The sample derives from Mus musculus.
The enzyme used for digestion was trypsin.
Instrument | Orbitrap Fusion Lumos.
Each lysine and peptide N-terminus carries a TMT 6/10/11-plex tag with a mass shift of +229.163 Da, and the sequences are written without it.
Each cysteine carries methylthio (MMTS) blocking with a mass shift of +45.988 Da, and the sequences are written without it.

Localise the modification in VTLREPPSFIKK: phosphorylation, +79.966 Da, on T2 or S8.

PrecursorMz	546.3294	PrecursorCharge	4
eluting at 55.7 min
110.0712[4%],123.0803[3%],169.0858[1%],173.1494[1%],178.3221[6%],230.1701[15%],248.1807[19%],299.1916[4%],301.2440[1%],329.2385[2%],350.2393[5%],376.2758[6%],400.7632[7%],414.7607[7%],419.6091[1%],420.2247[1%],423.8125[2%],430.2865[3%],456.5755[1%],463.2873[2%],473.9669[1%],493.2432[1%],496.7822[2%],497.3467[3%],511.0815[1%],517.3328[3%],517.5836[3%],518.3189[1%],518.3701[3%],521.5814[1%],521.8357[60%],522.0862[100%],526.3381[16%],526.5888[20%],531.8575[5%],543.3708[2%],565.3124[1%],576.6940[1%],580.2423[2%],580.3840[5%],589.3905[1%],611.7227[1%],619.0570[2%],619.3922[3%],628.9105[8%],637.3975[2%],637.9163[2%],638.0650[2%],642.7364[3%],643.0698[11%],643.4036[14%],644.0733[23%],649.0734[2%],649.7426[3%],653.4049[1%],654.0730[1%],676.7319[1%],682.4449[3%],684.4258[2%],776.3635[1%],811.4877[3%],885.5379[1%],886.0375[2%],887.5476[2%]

So it is S8: VTLREPPS[Phospho]FIKK. A modification at S8 accounts for b4^2+ at 350.2393, b5^2+ at 414.7607 and b2 at 430.2865, whereas one at T2 does not.

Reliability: near certain
Ions assigned: whole tag 230.1701, a1 301.2440, b1 329.2385, b4^2+ 350.2393, y1 376.2758, b5^2+ 414.7607, y3^2+ 423.8125, b2 430.2865, b6^2+ 463.2873, y4^2+ 497.3467, precursor-H3PO4^4+ 521.8357, precursor-H3PO4^4+ isotope 522.0862, y5-H3PO4^2+ 531.8575, b3 543.3708, y6-H3PO4^2+ 580.3840, y7-H3PO4^2+ 628.9105, b4-NH3 682.4449, b5-NH3 811.4877